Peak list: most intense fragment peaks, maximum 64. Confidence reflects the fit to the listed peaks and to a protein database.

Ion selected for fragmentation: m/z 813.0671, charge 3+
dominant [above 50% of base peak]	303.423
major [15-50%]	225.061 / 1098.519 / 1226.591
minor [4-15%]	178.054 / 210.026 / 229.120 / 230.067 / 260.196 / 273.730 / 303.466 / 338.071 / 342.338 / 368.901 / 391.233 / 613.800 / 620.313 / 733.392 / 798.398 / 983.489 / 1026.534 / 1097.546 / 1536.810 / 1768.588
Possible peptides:
1. KAAPTAEELDAELDSYINDMKI (90%)
PTMs: none | Calculated mass: 2436.1730 Da | Mass error: +2.6 ppm | Cleavages seen: 9 of 21 | Species: Drosophila virilis | Observed mass: 2436.179 Da
Labelled peaks:
- 260.196: y2
- 391.233: y3
- 613.800: b12(2+)
- 620.313: y5
- 733.392: y6
- 798.398: b8
- 983.489: y8
- 1097.546: b11
- 1098.519: y9
- 1226.591: b12

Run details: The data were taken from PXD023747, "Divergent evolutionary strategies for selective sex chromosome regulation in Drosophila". Species of origin: Drosophila virilis. Sample details: treatment: FLAG pull-down of MSL2vir-FLAG; extract: anti-FLAG affinity purification, on-bead tryptic digest. Digestion protease: trypsin. Fragmentation by HCD; spectra measured on Q Exactive HF.